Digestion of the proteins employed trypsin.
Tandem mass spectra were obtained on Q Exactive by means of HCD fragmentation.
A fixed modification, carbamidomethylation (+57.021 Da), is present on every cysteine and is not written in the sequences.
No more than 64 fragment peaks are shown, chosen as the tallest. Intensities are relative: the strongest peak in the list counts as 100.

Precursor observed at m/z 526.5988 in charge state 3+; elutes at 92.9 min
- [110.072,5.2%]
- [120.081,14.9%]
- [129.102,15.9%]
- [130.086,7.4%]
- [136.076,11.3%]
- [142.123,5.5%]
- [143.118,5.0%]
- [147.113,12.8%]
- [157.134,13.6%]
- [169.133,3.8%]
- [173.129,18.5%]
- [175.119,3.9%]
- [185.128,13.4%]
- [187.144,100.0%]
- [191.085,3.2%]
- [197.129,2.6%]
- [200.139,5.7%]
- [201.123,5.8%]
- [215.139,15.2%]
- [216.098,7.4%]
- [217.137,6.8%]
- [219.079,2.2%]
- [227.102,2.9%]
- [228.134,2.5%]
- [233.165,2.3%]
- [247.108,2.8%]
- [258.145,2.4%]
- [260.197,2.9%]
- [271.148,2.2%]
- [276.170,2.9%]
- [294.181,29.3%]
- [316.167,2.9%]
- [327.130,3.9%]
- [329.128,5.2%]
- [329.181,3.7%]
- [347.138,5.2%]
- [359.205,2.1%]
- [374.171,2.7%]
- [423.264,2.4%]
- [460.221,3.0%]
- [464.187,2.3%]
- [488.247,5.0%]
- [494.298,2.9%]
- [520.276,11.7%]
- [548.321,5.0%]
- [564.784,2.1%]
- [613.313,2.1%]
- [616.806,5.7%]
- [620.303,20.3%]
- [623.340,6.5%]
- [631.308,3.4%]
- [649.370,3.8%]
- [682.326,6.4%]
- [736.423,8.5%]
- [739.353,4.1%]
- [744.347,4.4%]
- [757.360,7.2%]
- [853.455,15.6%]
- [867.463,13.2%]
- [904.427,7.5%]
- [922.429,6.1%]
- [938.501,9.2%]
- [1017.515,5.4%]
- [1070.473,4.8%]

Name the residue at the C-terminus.
Lysine, symbol K.

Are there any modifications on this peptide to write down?
The answer is no.

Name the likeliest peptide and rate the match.
TIMSQLFHPNDFK [99%]

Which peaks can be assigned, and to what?
110.072 is H immonium | 120.081 is F immonium | 129.102 is y1-H2O | 130.086 is y1-NH3 | 147.113 is y1 | 187.144 is a2 | 191.085 is int. MS-CO | 197.129 is b2-H2O | 215.139 is b2 | 216.098 is int. SQ | 219.079 is int. MS | 276.170 is y2-H2O | 294.181 is y2 | 327.130 is int. PND | 329.128 is int. MSQ-H2O | 329.181 is int. SQL | 347.138 is int. MSQ | 460.221 is int. IMSQ | 464.187 is int. HPND | 616.806 is y10^2 | 620.303 is y5 | 682.326 is y11^2 | 739.353 is y6-H2O | 757.360 is y6 | 904.427 is y7 | 1017.515 is y8
Probably co-isolated: IAMIEAYLK/2 at m/z 526.30, with 185.128 is b2 | 260.197 is y2 | 316.167 is b3 | 494.298 is y4 | 623.340 is y5 | 736.423 is y6 | 867.463 is y7 | 938.501 is y8